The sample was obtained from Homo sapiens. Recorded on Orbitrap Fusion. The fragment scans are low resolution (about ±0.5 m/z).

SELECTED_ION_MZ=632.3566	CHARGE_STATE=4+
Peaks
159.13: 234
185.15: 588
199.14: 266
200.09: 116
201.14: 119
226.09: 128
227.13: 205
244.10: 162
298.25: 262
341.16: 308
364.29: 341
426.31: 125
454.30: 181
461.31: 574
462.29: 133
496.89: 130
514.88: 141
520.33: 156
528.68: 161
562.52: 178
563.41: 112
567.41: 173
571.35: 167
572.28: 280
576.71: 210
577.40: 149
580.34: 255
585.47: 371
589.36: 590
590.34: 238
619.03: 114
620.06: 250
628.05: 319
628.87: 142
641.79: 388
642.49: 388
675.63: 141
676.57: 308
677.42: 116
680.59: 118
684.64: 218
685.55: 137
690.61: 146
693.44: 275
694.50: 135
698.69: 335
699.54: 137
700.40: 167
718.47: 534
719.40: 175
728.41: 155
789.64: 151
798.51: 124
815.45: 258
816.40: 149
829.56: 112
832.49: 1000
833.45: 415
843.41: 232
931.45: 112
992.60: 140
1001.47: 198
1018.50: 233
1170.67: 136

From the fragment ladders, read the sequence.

In neutral form, the 4+ precursor at m/z 632.3566 has a mass of 2525.397 Da.

The y ions, taken from the C-terminus, build up from water plus a proton (19.018):
y ion 185.15: +166.13 = a stretch that the mass alone does not identify
y ion 298.25: +113.10 = L/I
y ion 461.31: +163.06 = Y
y ion 589.36: +128.05 = K/Q
y ion 718.47: +129.11 = E
y ion 832.49: +114.02 = N
y ion 931.45: +98.96 = V
y ion 1018.50: +87.05 = S
From: last y ion; to: whole peptide (MH+); difference: 1507.90 = a stretch that the mass alone does not identify

The b series goes from the N-terminus, and its starting value is a proton (1.007):
b2 227.13: +226.12 = a gap (could be E + P, or L/I + L/I, in either order)
b3 364.29: +137.16 = H
b5 580.34: +216.05 = a gap (could be D + T, or E + S, in either order)
b6 693.44: +113.10 = L/I
b ion 829.56: +136.12 = a stretch that the mass alone does not identify

Between the cleavages of b 829.56 and y 1018.50, by the precursor mass: 679.35 = a stretch that the mass alone does not identify

Putting the steps together: (226.12 Da)H(216.05 Da)L(136.12 Da)(679.35 Da)SVNE(K/Q)YL(166.13 Da). This is not a full sequence. L = Leu or Ile.

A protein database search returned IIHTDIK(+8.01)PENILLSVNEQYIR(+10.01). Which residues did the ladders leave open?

226.12 Da is II, whose residues add up to 226.168.
216.05 Da is TD, whose residues add up to 216.075.
136.12 Da is K(+8.01), whose residues add up to 136.109.
679.35 Da is PENILL, whose residues add up to 679.390.
166.13 Da is R(+10.01), whose residues add up to 166.109.
The whole peptide comes to 2525.397 Da, against 2525.397 measured.

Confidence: high, 99%
Peak assignments: y1 = 185.15; a2 = 199.14; b2 = 227.13; y2 = 298.25; b3 = 364.29; y3 = 461.31; y3 iso1 = 462.29; y4-18 = 571.35; b5 = 580.34; b10^2+ = 585.47; y4 = 589.36; y4 iso1 = 590.34; p-18^4+ = 628.05; b11^2+ = 641.79; b6 = 693.44; b6 iso1 = 694.50; b12^2+ = 698.69; y5-18 = 700.40; y5 = 718.47; y5 iso1 = 719.40; b14-18^2+ = 789.64; b14^2+ = 798.51; y6-17 = 815.45; y6-17 iso1 = 816.40; b7 = 829.56; y6 = 832.49; y6 iso1 = 833.45; y7 = 931.45; y8 = 1018.50